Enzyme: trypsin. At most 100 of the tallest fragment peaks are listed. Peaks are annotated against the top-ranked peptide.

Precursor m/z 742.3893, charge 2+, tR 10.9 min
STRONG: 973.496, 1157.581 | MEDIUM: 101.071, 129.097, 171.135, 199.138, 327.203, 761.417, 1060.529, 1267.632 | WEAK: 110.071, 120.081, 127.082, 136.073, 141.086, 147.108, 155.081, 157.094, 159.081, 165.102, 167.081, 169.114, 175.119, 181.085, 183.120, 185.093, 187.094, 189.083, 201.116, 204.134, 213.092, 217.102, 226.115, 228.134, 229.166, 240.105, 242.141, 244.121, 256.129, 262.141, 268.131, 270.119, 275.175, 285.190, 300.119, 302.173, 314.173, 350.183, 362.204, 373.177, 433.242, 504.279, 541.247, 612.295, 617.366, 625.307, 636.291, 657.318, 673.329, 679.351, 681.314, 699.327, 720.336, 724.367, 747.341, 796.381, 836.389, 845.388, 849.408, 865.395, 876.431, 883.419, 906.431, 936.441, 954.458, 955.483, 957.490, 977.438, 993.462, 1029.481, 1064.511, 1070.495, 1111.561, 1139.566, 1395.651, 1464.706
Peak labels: 101.071: immonium Q | 167.081: int PS-H2O | 185.093: int PS | 204.134: y2 | 228.134: int VQ | 275.175: y3 | 300.119: int SPD | 327.203: b3 | 362.204: y4 | 433.242: y5 | 504.279: y6 | 617.366: y7 | 761.417: y9 | 849.408: b9-H2O | 955.483: y11-H2O | 973.496: y11 | 1060.529: y12 | 1139.566: y13-H2O | 1157.581: y13 | 1267.632: y14-H2O
Putative peptide: VVQPSPDGSLAASAGK, very high, 99%
Modifications: none; Monoisotopic mass: 1482.7678 Da; Precursor error: -2.5 ppm; Matched intensity: 54%; Backbone bonds with an ion: 10 of 15; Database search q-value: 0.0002; Observed mass: 1482.764 Da; Peptide ends: one end was not made by the enzyme